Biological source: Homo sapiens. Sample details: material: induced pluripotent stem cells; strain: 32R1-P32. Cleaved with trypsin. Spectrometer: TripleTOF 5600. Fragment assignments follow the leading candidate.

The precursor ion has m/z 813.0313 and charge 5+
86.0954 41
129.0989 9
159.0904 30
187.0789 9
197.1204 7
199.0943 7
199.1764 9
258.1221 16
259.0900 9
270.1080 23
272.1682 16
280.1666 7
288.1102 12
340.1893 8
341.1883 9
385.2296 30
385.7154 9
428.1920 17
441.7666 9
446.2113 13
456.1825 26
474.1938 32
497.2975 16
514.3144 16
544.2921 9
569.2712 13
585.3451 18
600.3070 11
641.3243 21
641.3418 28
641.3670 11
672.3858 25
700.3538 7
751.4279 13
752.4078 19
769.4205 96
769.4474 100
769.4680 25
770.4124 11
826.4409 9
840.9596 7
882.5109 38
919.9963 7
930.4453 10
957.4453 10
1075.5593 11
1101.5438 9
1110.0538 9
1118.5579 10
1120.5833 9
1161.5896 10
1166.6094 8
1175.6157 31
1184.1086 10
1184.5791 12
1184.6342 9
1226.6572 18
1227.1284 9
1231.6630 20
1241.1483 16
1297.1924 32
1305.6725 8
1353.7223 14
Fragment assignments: 514.3144 (y4+); 585.3451 (y5+ +A); 672.3858 (y6+ +S); 769.4205 (y7+ +P); 882.5109 (y8+ +L); 441.7666 (y8++); 474.1938 (b4+); 700.3538 (b6+ +IL); 1305.6725 (b35+++); 751.4279 (y7-H2O+); 752.4078 (y7-NH3+); 270.1080 (b3-H2O+); 456.1825 (b4-H2O+); 569.2712 (b5-H2O+); 86.0954 (imm. L/I); 159.0904 (imm. W)
Shortlist:
1. ESAWILQQEDTDRPSISSNRPWGLVSLLLPSAPNRK, low, 60%
2. anything else, low, 40%
Observed mass: 4060.120 Da